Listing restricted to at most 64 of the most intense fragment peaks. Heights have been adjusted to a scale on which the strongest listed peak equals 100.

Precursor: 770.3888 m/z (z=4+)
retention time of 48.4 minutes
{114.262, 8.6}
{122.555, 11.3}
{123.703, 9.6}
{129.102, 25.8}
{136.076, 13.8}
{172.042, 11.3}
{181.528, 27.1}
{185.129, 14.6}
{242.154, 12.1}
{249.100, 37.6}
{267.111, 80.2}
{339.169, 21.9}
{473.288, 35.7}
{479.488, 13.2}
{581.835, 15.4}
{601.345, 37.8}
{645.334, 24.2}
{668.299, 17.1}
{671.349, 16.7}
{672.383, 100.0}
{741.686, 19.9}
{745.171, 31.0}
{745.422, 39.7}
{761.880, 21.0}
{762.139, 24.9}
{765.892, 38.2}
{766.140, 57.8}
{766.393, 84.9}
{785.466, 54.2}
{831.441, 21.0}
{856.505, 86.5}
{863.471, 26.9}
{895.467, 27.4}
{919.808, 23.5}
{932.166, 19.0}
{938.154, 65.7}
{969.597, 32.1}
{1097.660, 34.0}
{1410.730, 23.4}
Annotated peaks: int(AL) = 185.129; b2-H2O = 249.100; b2 = 267.111; y4 = 473.288; y5 = 601.345; b12-H2O^2+ = 668.299; y6 = 672.383; b21^3+ = 741.686; parent-H2O^4+ = 765.892; parent-NH3^4+ = 766.140; parent-NH3^4+ isotope = 766.393; y7 = 785.466; y8 = 856.505; y17^2+ = 863.471; y25^3+ = 895.467; y27^3+ = 938.154; y9 = 969.597; y11 = 1097.660
Peptide: EHGAFDAVKC[+57.0215]THWAEGGKGALALAQAVQR
Certainty: 90%
Intensity explained: 67% | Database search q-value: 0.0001 | Protein match: C-1-tetrahydrofolate synthase, cytoplasmic (MTHFD1, P11586)

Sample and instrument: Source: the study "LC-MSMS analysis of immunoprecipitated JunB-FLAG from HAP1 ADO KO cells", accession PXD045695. Taxonomy: Homo sapiens. Proteins were digested with trypsin. Measured on Orbitrap Eclipse (HCD).